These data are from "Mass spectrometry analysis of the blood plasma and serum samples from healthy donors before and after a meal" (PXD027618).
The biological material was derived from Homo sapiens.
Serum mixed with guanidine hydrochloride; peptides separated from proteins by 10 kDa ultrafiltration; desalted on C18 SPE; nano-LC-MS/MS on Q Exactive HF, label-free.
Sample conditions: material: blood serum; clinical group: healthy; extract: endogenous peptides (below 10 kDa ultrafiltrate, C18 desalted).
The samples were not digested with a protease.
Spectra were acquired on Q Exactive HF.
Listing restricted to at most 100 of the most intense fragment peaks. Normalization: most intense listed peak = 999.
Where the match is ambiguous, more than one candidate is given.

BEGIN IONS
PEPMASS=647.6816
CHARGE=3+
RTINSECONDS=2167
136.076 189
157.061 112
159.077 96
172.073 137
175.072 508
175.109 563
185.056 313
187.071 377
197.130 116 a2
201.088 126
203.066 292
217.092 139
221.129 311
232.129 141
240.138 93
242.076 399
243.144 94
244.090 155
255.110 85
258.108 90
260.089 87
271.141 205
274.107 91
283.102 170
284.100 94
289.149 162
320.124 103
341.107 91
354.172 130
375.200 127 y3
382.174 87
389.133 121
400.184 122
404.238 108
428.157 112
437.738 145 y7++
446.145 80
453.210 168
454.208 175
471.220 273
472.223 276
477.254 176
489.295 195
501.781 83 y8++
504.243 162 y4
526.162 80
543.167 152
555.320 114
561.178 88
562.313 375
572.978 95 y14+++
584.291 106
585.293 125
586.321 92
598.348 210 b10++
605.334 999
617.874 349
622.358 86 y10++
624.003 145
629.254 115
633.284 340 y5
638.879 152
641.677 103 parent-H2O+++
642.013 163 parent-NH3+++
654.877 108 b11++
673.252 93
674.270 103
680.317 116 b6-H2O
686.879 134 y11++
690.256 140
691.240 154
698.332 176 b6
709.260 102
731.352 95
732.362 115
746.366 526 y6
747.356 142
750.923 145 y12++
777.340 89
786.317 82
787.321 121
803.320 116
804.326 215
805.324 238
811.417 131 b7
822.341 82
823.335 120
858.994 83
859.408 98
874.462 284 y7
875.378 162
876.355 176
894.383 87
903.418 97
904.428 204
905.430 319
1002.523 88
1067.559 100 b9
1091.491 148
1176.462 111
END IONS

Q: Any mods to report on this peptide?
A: Modified: yes (cyclisation to pyroglutamate on the N-terminus).

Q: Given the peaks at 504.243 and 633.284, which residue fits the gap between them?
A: It works out to 129.041, which fits glutamate (E) (residue mass 129.043).

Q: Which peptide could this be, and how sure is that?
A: (-17.03)-QLSEKEIQKKIEEERA
Est. probability: 99%